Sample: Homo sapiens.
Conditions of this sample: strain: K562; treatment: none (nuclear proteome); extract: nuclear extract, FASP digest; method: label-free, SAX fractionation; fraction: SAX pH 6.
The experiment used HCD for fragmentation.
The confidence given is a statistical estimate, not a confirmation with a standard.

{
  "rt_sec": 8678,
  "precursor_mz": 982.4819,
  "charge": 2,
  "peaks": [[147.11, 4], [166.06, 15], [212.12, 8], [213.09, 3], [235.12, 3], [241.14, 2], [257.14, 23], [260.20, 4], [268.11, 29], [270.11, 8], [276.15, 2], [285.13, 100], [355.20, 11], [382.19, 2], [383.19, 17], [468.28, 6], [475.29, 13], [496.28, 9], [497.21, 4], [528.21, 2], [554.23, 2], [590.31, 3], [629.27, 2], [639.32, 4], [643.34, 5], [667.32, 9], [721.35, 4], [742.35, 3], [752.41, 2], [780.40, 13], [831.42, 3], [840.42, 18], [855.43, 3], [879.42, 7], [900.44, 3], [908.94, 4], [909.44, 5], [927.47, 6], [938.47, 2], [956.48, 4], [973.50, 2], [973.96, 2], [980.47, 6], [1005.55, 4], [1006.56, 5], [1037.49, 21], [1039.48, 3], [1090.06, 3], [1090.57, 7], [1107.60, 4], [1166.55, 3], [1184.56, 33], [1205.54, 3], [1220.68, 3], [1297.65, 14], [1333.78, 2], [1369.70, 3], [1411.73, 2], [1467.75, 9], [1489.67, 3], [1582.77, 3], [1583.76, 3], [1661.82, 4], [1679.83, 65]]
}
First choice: FHPDGLIFGTGTMDSQIK
Reliability: near certain, 99%
Mods: none
Elemental formula: C88H134N22O27S
Monoisotopic mass: 1962.9509 Da
Explained intensity: 76%
Bond coverage: 15 of 17
Protein: Pre-mRNA-processing factor 19 (PRPF19, Q9UMS4)
Precursor neutral mass: 1962.949 Da
Order not shown by the fragments: G11-T12, S15-Q16
Labelled peaks: y1 at 147.11 | internal-PD at 213.09 | internal-HP at 235.12 | a2 at 257.14 | y2 at 260.20 | internal-PDG at 270.11 | b2 at 285.13 | b3 at 382.19 | internal-PDGL at 383.19 | y4 at 475.29 | internal-PDGLI at 496.28 | b4 at 497.21 | b5 at 554.23 | y5 at 590.31 | a6 at 639.32 | internal-PDGLIF at 643.34 | b6 at 667.32 | y6 at 721.35 | a7 at 752.41 | b7 at 780.40 | y16++ at 840.42 | y8 at 879.42 | y17++ at 908.94 | b17++ at 909.44 | b8 at 927.47 | p-NH3++ at 973.96 | y9 at 980.47 | y10 at 1037.49 | y11-H2O at 1166.55 | y11 at 1184.56 | y12 at 1297.65 | y14 at 1467.75 | b14 at 1489.67 | y15 at 1582.77 | y16-H2O at 1661.82 | y16 at 1679.83
Further peaks fit a co-eluting peptide: FAGDHTLLTPGYSVIIEK [z=2] - y2 at 276.15 | b6 at 629.27 | b7 at 742.35 | b8 at 855.43 | b9 at 956.48